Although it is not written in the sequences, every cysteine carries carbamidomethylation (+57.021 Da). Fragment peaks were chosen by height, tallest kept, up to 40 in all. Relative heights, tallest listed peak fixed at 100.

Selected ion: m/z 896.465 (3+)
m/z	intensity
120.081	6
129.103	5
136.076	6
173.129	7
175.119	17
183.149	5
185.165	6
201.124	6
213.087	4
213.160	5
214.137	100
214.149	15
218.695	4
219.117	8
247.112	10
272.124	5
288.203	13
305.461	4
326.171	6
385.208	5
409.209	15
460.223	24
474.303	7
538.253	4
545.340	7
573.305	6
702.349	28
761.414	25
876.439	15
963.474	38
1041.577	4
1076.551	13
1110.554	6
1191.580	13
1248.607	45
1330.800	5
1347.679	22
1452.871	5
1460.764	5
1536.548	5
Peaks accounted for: 175.12 (y(1) +R), 288.20 (y(2) +L), 474.30 (y(4) +SV), 545.34 (y(5) +A), 761.41 (y(7) +SE), 876.44 (y(8) +D), 963.47 (y(9) +S), 1076.55 (y(10) +L), 1191.58 (y(11) +D), 1248.61 (y(12) +G), 1347.68 (y(13) +V), 1460.76 (y(14) +I), 247.11 (b(2) +M[+15.9949]V), 460.22 (b(4) +NV), 573.31 (b(5) +L), 702.35 (b(6) +E), 1110.55 (b(10)-H2O), 219.12 (a(2)), 173.13 (internal-TV-CO), 185.17 (internal-VL-CO), 201.12 (internal-TV), 213.09 (internal-PD), 213.16 (internal-VL), 272.12 (internal-VGD), 326.17 (internal-PDI), 385.21 (internal-IVGD)
Match: M[+15.9949]VNVLEPDITVIVGDLSDSEASVLR
Certainty: confident, 99%
Lower-ranked matches: none found
Modifications: oxidation on M1
Chemical formula: C115H195N29O42S
Theoretical neutral mass: 2686.3735 Da
Share of listed intensity explained: 65%
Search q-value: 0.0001
Source protein: Transmembrane protein with metallophosphoesterase domain (TMPPE, Q6ZT21)
Position in protein: 232-256
Measured neutral mass: 2686.373 Da
Residues whose order the peaks leave open: M1-V2, N3-V4, P7-V11, S19-E20, S22-V23

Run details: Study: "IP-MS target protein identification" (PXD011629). Sample details: material: SDS-PAGE gel band of immunoprecipitate; treatment: immunoprecipitation with monoclonal antibody; extract: antibody pull-down, in-gel digest. The protein sample was treated with trypsin for digestion. Fragmentation mode: HCD.